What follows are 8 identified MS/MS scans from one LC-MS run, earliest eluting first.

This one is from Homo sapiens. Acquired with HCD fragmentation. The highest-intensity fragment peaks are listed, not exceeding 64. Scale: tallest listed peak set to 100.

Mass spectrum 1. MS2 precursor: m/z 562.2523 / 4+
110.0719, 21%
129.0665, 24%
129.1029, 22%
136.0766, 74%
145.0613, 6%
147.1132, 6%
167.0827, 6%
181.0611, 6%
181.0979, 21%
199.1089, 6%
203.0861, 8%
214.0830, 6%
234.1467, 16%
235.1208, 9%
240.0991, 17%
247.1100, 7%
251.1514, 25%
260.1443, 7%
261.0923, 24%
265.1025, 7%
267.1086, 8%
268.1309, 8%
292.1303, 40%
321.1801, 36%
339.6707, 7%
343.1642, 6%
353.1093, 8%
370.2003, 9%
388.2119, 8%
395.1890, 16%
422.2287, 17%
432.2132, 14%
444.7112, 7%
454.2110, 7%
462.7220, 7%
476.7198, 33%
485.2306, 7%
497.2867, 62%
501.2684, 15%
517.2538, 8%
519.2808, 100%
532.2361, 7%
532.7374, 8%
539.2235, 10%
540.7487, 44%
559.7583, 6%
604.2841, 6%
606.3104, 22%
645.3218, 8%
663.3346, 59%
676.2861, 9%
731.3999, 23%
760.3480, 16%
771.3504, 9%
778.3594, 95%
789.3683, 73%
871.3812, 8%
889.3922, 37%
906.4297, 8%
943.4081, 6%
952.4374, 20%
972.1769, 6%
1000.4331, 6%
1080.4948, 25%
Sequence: LHHESGQYQMEQN[Deamidated]GSPTSSK
Reliability: 99%
Next best: none
Ions assigned: 147.11 (y1); 234.15 (y2); 321.18 (y3); 422.23 (y4); 519.28 (y5); 260.14 (y5²⁺); 606.31 (y6); 663.33 (y7); 778.36 (y8); 906.43 (y9); 251.15 (b2); 388.21 (b3); 517.25 (b4); 604.28 (b5); 789.37 (b7); 395.19 (b7²⁺); 952.44 (b8); 476.72 (b8²⁺); 1080.49 (b9); 540.75 (b9²⁺); 129.10 (y1-H2O); 501.27 (y5-H2O); 645.32 (y7-H2O); 760.35 (y8-H2O); 889.39 (y9-NH3); 444.71 (y9-H2O²⁺); 370.20 (b3-H2O); 771.35 (b7-H2O); 532.24 (b9-NH3²⁺); 145.06 (int SG); 181.10 (int PT-H2O); 199.11 (int PT); 261.09 (int ME); 267.11 (int HE); 292.13 (int QY); 343.16 (int GSPT); 110.07 (H immonium); 136.08 (Y immonium); 532.74 (b9-NH3²⁺ isotope)

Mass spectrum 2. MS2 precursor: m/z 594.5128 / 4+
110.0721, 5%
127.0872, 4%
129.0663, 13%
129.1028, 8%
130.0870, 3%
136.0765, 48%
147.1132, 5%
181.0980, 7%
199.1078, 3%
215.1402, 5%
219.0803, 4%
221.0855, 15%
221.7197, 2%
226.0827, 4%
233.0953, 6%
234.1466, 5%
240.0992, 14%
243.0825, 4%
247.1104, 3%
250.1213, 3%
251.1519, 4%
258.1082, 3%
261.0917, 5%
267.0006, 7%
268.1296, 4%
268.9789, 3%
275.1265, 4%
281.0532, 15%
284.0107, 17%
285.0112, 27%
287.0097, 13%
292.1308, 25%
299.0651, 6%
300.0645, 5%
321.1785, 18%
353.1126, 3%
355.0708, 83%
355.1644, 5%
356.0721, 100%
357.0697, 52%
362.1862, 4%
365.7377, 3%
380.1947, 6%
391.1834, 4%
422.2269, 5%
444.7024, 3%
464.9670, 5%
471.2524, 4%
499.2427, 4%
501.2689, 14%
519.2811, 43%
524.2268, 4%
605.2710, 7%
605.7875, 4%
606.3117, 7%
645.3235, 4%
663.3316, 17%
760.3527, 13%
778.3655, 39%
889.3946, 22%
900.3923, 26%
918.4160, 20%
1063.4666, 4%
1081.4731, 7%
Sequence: ELHHESGQYQMEQN[Deamidated]GSPTSSK
Reliability: 99%
Next best: none
Ions assigned: 147.11 (y1); 234.15 (y2); 321.18 (y3); 422.23 (y4); 519.28 (y5); 606.31 (y6); 663.33 (y7); 778.37 (y8); 380.19 (b3); 918.42 (b8); 1081.47 (b9); 605.27 (b10²⁺); 129.10 (y1-H2O); 130.09 (y1-NH3); 501.27 (y5-H2O); 645.32 (y7-H2O); 760.35 (y8-H2O); 889.39 (y9-NH3); 444.70 (y9-H2O²⁺); 362.19 (b3-H2O); 499.24 (b4-H2O); 250.12 (b4-H2O²⁺); 900.39 (b8-H2O); 1063.47 (b9-H2O); 215.14 (a2); 181.10 (int PT-H2O); 199.11 (int PT); 233.10 (int ME-CO); 240.10 (int EQ-H2O); 243.08 (int ME-H2O); 251.15 (int LH); 258.11 (int EQ); 261.09 (int ME); 275.13 (int HH); 292.13 (int QY); 110.07 (H immonium); 136.08 (Y immonium)

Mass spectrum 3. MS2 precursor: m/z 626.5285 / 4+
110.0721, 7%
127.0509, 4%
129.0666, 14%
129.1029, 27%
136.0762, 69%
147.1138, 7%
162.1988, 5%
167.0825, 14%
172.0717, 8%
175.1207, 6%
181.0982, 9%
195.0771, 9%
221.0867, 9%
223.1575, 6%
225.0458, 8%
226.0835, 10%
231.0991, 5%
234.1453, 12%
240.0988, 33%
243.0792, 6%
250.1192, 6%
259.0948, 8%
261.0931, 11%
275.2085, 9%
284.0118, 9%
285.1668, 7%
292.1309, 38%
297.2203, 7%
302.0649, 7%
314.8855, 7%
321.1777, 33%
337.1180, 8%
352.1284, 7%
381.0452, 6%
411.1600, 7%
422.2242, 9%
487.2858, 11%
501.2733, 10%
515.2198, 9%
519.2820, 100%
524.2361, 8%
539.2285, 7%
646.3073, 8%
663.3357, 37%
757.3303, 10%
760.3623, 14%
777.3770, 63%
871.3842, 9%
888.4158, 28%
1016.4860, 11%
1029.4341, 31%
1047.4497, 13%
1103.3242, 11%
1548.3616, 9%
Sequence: EELHHESGQYQMEQNGSPTSSK
Reliability: 90%
Next best: none
Ions assigned: 147.11 (y1); 234.15 (y2); 321.18 (y3); 422.22 (y4); 519.28 (y5); 663.34 (y7); 777.38 (y8); 259.09 (b2); 1047.45 (b9); 524.24 (b9²⁺); 757.33 (b20³⁺); 129.10 (y1-H2O); 501.27 (y5-H2O); 646.31 (y7-NH3); 760.36 (y8-NH3); 888.42 (y9-NH3); 1016.49 (y10-H2O); 1029.43 (b9-H2O); 515.22 (b9-H2O²⁺); 231.10 (a2); 172.07 (int NG); 243.08 (int ME-H2O); 261.09 (int ME); 292.13 (int QY); 110.07 (H immonium); 136.08 (Y immonium)

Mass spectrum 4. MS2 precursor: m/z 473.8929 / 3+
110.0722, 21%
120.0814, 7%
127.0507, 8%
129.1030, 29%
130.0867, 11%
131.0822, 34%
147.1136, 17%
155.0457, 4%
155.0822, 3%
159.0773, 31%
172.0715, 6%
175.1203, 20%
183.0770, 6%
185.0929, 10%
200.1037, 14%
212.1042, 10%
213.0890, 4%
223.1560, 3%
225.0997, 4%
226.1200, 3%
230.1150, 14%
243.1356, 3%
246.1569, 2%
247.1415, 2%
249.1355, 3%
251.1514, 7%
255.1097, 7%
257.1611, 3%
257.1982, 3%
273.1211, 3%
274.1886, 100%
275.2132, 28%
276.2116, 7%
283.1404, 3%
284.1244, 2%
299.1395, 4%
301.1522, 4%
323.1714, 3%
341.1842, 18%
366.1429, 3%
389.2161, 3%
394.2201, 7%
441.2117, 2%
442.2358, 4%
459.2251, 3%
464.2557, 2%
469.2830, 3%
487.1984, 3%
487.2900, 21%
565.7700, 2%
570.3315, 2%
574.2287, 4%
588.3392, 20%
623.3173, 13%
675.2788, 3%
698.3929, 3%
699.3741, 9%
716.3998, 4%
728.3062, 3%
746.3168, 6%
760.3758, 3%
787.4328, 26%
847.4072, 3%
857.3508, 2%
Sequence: [Carbamyl]-MWNSAAQTPDKK
Reliability: 90%
Next best: none
Ions assigned: 147.11 (y1); 275.21 (y2); 487.29 (y4); 588.34 (y5); 716.40 (y6); 787.43 (y7); 394.22 (y7²⁺); 623.32 (y11²⁺); 129.10 (y1-H2O); 130.09 (y1-NH3); 257.20 (y2-H2O); 469.28 (y4-H2O); 570.33 (y5-H2O); 698.39 (y6-H2O); 699.37 (y6-NH3); 464.26 (y9-H2O²⁺); 212.10 (int SAA-H2O); 230.12 (int SAA); 255.11 (int NSA-H2O); 273.12 (int NSA); 283.14 (int AQT-H2O); 301.15 (int AQT); 341.18 (int PDK)

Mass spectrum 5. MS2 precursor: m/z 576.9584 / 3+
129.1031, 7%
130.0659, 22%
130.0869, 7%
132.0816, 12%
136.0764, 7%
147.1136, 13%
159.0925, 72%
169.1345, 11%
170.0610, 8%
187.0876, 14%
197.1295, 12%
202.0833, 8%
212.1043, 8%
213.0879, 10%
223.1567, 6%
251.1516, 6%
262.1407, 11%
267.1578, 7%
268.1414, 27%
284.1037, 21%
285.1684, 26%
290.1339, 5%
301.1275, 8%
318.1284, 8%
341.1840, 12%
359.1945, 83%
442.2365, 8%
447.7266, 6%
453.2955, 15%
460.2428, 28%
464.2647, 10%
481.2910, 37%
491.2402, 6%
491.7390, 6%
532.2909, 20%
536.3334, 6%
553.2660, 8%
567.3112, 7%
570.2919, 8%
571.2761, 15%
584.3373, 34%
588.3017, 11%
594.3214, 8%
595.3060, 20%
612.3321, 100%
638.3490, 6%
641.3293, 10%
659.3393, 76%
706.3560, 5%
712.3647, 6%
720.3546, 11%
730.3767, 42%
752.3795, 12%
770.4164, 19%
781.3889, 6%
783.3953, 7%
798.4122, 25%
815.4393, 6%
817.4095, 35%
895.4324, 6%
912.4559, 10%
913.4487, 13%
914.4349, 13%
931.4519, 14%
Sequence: QRPVMWNSAAQTPDK
Reliability: 99%
Next best: none
Ions assigned: 147.11 (y1); 262.14 (y2); 359.19 (y3); 460.24 (y4); 588.30 (y5); 659.34 (y6); 730.38 (y7); 817.41 (y8); 931.45 (y9); 285.17 (b2); 481.29 (b4); 612.33 (b5); 798.41 (b6); 912.46 (b7); 129.10 (y1-H2O); 130.09 (y1-NH3); 341.18 (y3-H2O); 442.24 (y4-H2O); 570.29 (y5-H2O); 641.33 (y6-H2O); 712.36 (y7-H2O); 913.45 (y9-H2O); 914.43 (y9-NH3); 267.16 (b2-H2O); 268.14 (b2-NH3); 464.26 (b4-NH3); 594.32 (b5-H2O); 595.31 (b5-NH3); 781.39 (b6-NH3); 895.43 (b7-NH3); 447.73 (b7-H2O²⁺); 491.24 (b8-H2O²⁺); 491.74 (b8-NH3²⁺); 453.30 (a4); 584.34 (a5); 770.42 (a6); 169.13 (int PV-CO); 197.13 (int PV); 202.08 (int NS); 213.09 (int PD); 290.13 (int MW-CO); 318.13 (int MW); 159.09 (W immonium)

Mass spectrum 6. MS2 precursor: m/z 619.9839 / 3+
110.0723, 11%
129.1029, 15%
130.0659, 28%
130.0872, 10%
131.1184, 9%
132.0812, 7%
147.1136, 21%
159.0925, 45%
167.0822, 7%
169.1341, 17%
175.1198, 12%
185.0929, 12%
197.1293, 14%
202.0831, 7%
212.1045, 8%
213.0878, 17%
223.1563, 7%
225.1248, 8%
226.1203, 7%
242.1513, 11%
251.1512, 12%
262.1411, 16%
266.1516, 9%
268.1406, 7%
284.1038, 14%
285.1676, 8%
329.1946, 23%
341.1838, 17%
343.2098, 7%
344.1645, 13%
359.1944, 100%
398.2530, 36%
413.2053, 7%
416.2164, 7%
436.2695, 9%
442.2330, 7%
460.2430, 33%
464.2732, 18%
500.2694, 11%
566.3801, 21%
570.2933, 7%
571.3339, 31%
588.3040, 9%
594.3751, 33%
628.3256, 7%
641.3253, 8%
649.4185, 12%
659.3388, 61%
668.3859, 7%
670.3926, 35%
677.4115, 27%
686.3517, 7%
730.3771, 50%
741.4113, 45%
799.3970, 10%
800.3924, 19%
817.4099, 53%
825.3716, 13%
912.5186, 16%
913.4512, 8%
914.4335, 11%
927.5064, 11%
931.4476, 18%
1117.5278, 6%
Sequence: LQRPVM[Oxidation]WNSAAQTPDK
Reliability: 99%
Next best: none
Ions assigned: 147.11 (y1); 262.14 (y2); 359.19 (y3); 460.24 (y4); 588.30 (y5); 659.34 (y6); 730.38 (y7); 817.41 (y8); 931.45 (y9); 1117.53 (y10); 242.15 (b2); 398.25 (b3); 594.38 (b5); 741.41 (b6); 129.10 (y1-H2O); 130.09 (y1-NH3); 341.18 (y3-H2O); 442.23 (y4-H2O); 570.29 (y5-H2O); 641.33 (y6-H2O); 799.40 (y8-H2O); 914.43 (y9-NH3); 225.12 (b2-NH3); 677.41 (b6-CH4SO); 566.38 (a5); 169.13 (int PV-CO); 185.09 (int PD-CO); 197.13 (int PV); 202.08 (int NS); 213.09 (int PD); 285.17 (int QR); 344.16 (int PVM[Oxidation]); 500.27 (int RPVM[Oxidation]); 159.09 (W immonium)

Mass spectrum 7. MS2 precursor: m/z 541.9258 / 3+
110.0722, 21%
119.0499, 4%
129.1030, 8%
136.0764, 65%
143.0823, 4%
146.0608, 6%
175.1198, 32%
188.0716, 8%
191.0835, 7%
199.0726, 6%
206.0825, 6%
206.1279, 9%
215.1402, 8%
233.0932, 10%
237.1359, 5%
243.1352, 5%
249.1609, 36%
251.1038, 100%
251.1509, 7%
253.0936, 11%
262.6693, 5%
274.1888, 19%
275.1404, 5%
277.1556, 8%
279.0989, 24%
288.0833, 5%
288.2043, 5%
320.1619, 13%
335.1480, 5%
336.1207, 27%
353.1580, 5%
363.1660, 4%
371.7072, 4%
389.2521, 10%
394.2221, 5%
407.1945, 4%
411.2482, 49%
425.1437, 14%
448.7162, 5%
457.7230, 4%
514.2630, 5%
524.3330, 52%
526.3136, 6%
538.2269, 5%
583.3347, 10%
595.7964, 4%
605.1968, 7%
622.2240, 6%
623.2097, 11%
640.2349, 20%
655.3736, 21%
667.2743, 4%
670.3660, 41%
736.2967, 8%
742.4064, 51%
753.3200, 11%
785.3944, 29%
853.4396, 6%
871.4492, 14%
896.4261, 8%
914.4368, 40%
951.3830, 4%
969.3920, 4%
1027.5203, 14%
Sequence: TNHDGDIESMLHVR
Reliability: 99%
Next best: none
Ions assigned: 175.12 (y1); 274.19 (y2); 411.25 (y3); 206.13 (y3²⁺); 524.33 (y4); 262.67 (y4²⁺); 655.37 (y5); 742.41 (y6); 371.71 (y6²⁺); 871.45 (y7); 353.16 (b3); 640.23 (b6); 753.32 (b7); 969.39 (b9); 394.22 (y3-NH3); 853.44 (y7-H2O); 199.07 (b2-NH3); 335.15 (b3-H2O); 622.22 (b6-H2O); 623.21 (b6-NH3); 736.30 (b7-NH3); 951.38 (b9-H2O); 667.27 (b12-NH3²⁺); 288.08 (int DGD); 425.14 (int HDGD); 110.07 (H immonium)

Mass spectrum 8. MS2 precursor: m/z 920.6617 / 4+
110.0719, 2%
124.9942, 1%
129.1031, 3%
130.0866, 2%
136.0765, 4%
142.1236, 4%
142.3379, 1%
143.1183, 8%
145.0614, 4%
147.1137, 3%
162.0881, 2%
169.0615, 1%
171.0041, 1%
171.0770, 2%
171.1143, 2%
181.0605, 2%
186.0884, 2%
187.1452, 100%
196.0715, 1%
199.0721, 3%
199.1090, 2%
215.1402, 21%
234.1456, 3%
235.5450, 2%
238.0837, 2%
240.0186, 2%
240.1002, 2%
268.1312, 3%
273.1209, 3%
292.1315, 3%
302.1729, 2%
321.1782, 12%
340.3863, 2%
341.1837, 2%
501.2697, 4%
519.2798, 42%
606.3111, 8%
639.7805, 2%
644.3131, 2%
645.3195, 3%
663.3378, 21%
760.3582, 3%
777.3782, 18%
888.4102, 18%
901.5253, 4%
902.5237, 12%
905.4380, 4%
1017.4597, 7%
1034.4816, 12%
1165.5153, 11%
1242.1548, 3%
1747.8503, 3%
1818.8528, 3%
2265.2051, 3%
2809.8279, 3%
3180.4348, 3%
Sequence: TLSGQSSESGIEEELHHESGQYQMEQNGSPTSSK via the M+1 peak
Reliability: 90%
Next best: none
Ions assigned: 147.11 (y1); 234.15 (y2); 321.18 (y3); 519.28 (y5); 606.31 (y6); 663.34 (y7); 777.38 (y8); 905.44 (y9); 1034.48 (y10); 1165.52 (y11); 215.14 (b2); 302.17 (b3); 129.10 (y1-H2O); 130.09 (y1-NH3); 501.27 (y5-H2O); 645.32 (y7-H2O); 760.36 (y8-NH3); 888.41 (y9-NH3); 1017.46 (y10-NH3); 341.18 (b4-H2O); 187.15 (a2); 143.12 (int GI-CO); 145.06 (int SG); 171.11 (int GI); 186.09 (int GQ); 199.11 (int PT); 273.12 (int SGQ); 292.13 (int QY); 110.07 (H immonium); 136.08 (Y immonium)